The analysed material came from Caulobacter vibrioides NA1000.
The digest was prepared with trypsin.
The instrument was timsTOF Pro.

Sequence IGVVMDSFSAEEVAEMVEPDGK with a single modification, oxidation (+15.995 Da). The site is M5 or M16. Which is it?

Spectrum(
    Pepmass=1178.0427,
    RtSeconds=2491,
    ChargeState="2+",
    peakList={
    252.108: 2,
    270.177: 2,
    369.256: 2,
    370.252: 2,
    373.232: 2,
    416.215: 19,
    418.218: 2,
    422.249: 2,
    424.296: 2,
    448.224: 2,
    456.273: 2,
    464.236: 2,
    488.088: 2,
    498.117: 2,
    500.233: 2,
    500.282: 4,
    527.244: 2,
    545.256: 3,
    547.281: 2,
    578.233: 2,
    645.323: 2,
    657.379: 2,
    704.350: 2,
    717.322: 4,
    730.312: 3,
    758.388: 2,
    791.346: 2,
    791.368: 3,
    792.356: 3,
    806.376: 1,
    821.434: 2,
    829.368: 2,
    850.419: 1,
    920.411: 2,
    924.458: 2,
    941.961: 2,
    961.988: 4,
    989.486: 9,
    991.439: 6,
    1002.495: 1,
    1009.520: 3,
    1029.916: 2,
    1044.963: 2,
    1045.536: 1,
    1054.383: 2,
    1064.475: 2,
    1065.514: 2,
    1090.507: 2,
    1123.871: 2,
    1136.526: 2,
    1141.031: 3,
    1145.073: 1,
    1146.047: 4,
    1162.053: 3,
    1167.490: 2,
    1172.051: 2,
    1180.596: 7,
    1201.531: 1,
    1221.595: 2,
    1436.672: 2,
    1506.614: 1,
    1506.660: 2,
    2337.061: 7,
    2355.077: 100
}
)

The peptide is IGVVMDSFSAEEVAEM[+15.9949]VEPDGK; the site is M16. The ions b(5) at 500.282, y(7) at 791.368 and y(9) at 991.439 fit M16 and not M5.

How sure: 0.99
Fragment ions: 270.177 = b(3) | 369.256 = b(4) | 416.215 = y(4) | 500.282 = b(5) | 527.244 = y(5)-H2O | 545.256 = y(5) | 791.368 = y(7) | 920.411 = y(8) | 989.486 = b(10)-H2O | 991.439 = y(9) | 1090.507 = y(10) | 1136.526 = b(11) | 1146.047 = parent-CH4SO++ | 1201.531 = y(11)-H2O | 1506.660 = y(14) | 2355.077 = parent